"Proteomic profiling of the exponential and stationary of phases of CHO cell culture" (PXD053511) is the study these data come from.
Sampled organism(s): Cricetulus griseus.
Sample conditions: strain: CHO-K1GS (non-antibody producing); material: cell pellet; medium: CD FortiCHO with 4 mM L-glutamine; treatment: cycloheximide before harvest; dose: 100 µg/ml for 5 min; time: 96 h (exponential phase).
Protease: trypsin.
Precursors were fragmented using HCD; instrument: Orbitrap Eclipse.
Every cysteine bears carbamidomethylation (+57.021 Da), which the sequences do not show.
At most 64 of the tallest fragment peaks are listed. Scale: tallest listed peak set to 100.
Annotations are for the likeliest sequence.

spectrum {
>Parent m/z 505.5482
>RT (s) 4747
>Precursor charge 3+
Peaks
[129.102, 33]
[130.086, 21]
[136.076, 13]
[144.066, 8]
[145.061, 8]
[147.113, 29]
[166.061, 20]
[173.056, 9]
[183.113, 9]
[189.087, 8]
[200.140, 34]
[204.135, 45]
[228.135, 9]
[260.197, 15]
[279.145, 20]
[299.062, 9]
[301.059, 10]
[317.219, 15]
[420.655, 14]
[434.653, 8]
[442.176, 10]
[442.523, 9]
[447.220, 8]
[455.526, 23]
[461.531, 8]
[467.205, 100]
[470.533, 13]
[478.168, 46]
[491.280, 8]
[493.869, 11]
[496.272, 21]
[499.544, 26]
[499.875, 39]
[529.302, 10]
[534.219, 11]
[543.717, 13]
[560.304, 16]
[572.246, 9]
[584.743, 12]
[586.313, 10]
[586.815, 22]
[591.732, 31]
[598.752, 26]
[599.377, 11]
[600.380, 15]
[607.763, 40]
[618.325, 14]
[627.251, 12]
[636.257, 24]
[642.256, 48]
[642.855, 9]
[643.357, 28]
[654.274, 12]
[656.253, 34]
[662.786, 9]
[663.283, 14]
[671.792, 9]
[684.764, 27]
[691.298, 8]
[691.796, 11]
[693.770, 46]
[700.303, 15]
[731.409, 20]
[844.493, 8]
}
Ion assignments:
467.205 y12+++
204.135 y2
607.763 y10++
499.875 precursor-NH3+++
129.102 y1-H2O
147.113 y1
499.544 precursor-H2O+++
130.086 y1-NH3
560.304 y5
700.303 y12++
663.283 y11-NH3++
691.796 y12-NH3++
671.792 y11++
572.246 y9++
662.786 y11-H2O++
173.056 b2
447.220 y4
145.061 a2
691.298 y12-H2O++
Proposed peptides: {"DGQAMLWDLNEGK and a calcium ion in place of two protons (+37.947 Da), position not fixed by the fragments": 0.90}